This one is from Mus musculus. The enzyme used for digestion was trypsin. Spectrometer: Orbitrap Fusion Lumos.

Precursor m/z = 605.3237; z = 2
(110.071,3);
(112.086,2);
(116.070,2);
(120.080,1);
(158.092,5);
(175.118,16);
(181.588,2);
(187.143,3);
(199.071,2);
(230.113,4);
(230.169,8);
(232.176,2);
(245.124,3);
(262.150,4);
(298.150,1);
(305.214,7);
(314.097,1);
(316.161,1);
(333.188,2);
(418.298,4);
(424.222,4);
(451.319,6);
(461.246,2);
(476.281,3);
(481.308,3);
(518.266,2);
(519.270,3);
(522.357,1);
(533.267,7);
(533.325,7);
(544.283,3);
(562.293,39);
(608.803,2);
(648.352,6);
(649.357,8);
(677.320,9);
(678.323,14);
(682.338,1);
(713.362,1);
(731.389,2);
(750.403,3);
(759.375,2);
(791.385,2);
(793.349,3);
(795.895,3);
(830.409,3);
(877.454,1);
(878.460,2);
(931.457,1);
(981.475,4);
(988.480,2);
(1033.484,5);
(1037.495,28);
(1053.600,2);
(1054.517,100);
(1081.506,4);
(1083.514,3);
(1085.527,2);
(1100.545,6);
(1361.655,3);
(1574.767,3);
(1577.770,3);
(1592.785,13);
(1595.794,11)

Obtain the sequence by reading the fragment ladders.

Given a precursor m/z of 605.3237 and a charge of 2+, the neutral mass equals 1208.633 Da.

y ladder from the C-terminus, baseline water + proton = 19.018:
y1 175.118: +156.100 = R
y2 262.150: +87.032 = S
y3 333.188: +71.038 = A
y4 461.246: +128.058 = Q
y5 562.293: +101.047 = T
y6 677.320: +115.027 = D
Delta (MH+ - last y): 532.32 = possibly D + L/I, or E + V, or M + P, after taking off the terminal +304.21 (order not shown)

The b series is read from the N-terminus and starts from a proton (1.007):
b1 418.298: +417.291 = L/I with the terminal +304.21
b2 533.325: +115.027 = D
b3 648.352: +115.027 = D
b5 877.454: +229.102 = possibly Q + T (order not shown)
Final b -> MH+ less water: 314.18 = a gap (residues unknown)

Peptide match (tmtpro)-LDDTQASR; calc. mass 1208.632 Da. The ladders do not distinguish L from I.

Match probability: 99%
Assignments: 175.12: y1, 262.15: y2, 333.19: y3, 461.25: y4, 562.29: y5, 677.32: y6, 418.30: b1, 533.33: b2, 648.35: b3, 877.45: b5, 158.09: y1-NH3, 245.12: y2-NH3, 316.16: y3-NH3, 544.28: y5-H2O, 731.39: b4-H2O, 112.09: R-NH3 immonium, 305.21: intact tag